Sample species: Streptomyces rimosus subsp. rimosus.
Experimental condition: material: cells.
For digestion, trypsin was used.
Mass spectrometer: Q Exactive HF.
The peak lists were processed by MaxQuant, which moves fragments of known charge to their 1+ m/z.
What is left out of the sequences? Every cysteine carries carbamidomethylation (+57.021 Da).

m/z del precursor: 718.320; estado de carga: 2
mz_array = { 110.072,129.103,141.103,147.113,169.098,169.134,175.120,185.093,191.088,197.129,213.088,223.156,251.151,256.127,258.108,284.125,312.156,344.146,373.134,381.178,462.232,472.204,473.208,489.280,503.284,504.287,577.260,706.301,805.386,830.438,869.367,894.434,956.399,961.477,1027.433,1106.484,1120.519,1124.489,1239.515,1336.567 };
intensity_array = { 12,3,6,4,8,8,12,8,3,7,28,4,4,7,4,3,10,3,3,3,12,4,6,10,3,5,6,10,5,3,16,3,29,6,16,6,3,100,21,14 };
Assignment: VPDPASYEDASER (99%)
Mods: none; Formula: C60H90N16O25; Monoisotopic mass: 1434.6263 Da; Explained intensity: 77%; Bonds covered: 10 of 12; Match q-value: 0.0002; From protein: 3-isopropylmalate dehydratase large subunit (leuC2, A0ABY3YYR6); Protein's organism: Streptomyces rimosus; Neutral mass: 1434.625 Da; Residues whose order the peaks leave open: A10-E12
What each peak is:
  141.103 PA-28 internal
  169.098 PA internal
  169.134 a(2)
  175.120 y(1)
  185.093 PD-28 internal
  197.129 b(2)
  213.088 PD internal
  284.125 DPA internal
  312.156 b(3)
  381.178 PDPA internal
  462.232 y(4)
  577.260 y(5)
  706.301 y(6)
  869.367 y(7)
  956.399 y(8)
  1027.433 y(9)
  1106.484 y(10)-18
  1124.489 y(10)
  1239.515 y(11)
  1336.567 y(12)